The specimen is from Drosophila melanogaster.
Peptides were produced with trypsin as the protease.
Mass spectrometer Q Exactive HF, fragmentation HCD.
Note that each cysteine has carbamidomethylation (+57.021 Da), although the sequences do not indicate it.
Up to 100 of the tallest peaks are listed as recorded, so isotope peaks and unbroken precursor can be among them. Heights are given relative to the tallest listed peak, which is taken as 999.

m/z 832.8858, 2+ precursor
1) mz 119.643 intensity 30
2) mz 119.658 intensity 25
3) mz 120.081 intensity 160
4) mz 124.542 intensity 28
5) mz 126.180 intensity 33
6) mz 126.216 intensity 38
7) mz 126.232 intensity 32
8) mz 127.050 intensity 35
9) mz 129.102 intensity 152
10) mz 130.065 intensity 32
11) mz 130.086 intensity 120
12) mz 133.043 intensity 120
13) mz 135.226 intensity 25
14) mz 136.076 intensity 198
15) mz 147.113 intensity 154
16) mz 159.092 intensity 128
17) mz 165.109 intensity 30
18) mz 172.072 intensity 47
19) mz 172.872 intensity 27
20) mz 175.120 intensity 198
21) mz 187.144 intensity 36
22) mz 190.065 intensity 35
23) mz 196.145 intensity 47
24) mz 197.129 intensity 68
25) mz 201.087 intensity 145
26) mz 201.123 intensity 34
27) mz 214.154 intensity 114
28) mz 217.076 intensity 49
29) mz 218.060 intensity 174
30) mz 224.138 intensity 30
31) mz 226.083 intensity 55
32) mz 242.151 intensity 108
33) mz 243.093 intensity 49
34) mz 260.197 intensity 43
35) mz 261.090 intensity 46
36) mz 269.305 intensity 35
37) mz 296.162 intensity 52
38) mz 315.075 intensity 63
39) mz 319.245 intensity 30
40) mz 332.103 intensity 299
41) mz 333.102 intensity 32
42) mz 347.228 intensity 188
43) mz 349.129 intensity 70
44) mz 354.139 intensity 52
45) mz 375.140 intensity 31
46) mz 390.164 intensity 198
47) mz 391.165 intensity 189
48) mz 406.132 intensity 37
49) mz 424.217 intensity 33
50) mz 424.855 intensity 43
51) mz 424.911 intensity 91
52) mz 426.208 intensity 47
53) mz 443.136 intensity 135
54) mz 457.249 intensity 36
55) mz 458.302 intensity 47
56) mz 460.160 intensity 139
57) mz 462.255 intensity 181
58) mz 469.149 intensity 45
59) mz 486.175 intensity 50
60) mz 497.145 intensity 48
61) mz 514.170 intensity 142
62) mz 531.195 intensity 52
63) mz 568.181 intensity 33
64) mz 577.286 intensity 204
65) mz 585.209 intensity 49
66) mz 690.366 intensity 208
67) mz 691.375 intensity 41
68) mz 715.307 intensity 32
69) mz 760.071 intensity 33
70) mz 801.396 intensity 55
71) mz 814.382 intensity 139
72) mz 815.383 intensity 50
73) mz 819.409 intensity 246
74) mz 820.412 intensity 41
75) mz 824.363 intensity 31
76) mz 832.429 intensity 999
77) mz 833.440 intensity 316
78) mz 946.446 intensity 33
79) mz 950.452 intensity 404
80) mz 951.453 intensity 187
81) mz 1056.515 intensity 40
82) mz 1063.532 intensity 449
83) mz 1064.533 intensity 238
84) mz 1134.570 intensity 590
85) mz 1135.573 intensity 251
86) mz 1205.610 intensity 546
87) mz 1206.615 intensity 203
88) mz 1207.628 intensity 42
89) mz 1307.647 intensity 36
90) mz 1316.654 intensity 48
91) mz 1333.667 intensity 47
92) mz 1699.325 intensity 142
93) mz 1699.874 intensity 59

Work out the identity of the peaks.
129.10: y(1)-H2O+
130.09: y(1)-NH3+
133.04: a(1)+
147.11: y(1)+
172.07: internal-GN
190.07: a(2)+
201.12: internal-SL
218.06: b(2)+
260.20: y(2)+
261.09: internal-ME
315.08: b(3)-NH3+
332.10: b(3)+
333.10: b(3)+ isotope
347.23: y(3)+
443.14: b(4)-NH3+
460.16: b(4)+
462.26: y(4)+
514.17: b(5)-NH3+
531.20: b(5)+
577.29: y(5)+
585.21: b(6)-NH3+
690.37: y(6)+
691.38: y(6)+ isotope
801.40: y(7)-H2O+
819.41: y(7)+
820.41: y(7)+ isotope
824.36: precursor-NH3++
950.45: y(8)+
951.45: y(8)+ isotope
1063.53: y(9)+
1064.53: y(9)+ isotope
1134.57: y(10)+
1135.57: y(10)+ isotope
1205.61: y(11)+
1206.62: y(11)+ isotope
1207.63: y(11)+ 2nd isotope
1333.67: y(12)+

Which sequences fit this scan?
CGNQAALMELDDSLK
P(correct): 99%

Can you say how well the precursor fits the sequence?
We calculate m/z 832.8846, so the error is +1.5 ppm.